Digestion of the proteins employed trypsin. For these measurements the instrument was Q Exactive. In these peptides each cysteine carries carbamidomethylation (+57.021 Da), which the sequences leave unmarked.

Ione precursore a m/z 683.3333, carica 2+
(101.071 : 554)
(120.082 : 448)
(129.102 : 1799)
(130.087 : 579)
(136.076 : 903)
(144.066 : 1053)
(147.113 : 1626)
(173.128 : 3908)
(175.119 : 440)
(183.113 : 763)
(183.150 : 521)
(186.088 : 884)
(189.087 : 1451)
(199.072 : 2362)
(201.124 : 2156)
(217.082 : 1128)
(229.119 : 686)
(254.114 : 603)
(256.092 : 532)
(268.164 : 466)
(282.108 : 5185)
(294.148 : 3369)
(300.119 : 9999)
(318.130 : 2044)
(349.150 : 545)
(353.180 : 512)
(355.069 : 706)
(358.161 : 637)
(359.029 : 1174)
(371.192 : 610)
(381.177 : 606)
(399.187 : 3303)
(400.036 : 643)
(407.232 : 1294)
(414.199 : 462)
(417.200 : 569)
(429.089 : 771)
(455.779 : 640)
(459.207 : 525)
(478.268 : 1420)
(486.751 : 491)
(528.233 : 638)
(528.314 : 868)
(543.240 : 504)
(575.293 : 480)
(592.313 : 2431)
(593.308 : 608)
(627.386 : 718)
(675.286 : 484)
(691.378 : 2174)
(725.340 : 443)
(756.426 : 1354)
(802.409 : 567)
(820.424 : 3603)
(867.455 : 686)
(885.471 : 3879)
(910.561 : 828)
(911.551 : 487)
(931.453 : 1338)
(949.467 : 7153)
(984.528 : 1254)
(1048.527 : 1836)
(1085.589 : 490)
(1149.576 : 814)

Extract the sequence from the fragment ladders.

Precursor: m/z 683.3333; charge: 2+; neutral mass: 1364.652 Da.

y ladder, read from the C-terminal end, beginning with water plus a proton (19.018):
y1 147.113: +128.095 = K
y2 294.148: +147.035 = M(+15.99)
y3 407.232: +113.084 = L/I
y4 478.268: +71.036 = A
y5 592.313: +114.045 = N
y6 691.378: +99.065 = V
y7 820.424: +129.046 = E
y8 949.467: +129.043 = E
y9 1048.527: +99.060 = V
y10 1149.576: +101.049 = T
Intact peptide (MH+) less the final y ion: 216.08 = possibly D + T, or E + S

b series from the N-terminal end, starting value H+ (1.007):
b2 217.082: +216.075 = possibly D + T, or E + S
b3 318.130: +101.048 = T
b4 417.200: +99.070 = V
b6 675.286: +258.086 = tentatively E + E

Reading, N- to C-terminus: [216.075]TVEEVNALM[Oxidation]K (unresolved stretches are given as masses). Mass does not tell L from I, so L stands for either.

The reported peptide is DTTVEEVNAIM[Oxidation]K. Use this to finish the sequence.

DT accounts for the 216.075 gap (calc. 216.075).
Calculated mass 1364.649 Da; observed 1364.652 Da.

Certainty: 99%
Identified fragments: 147.11 (y1) | 294.15 (y2) | 407.23 (y3) | 478.27 (y4) | 592.31 (y5) | 691.38 (y6) | 820.42 (y7) | 949.47 (y8) | 1048.53 (y9) | 1149.58 (y10) | 575.29 (y10++) | 217.08 (b2) | 318.13 (b3) | 417.20 (b4) | 675.29 (b6) | 129.10 (y1-H2O) | 130.09 (y1-NH3) | 528.31 (y5-CH4SO) | 627.39 (y6-CH4SO) | 756.43 (y7-CH4SO) | 802.41 (y7-H2O) | 885.47 (y8-CH4SO) | 931.45 (y8-H2O) | 1085.59 (y10-CH4SO) | 199.07 (b2-H2O) | 300.12 (b3-H2O) | 399.19 (b4-H2O) | 528.23 (b5-H2O) | 189.09 (a2) | 173.13 (internal TV-CO) | 183.11 (internal TV-H2O) | 186.09 (internal NA) | 201.12 (internal TV) | 229.12 (internal VE) | 358.16 (internal VEE) | 414.20 (internal EVNA) | 459.21 (internal TVEE)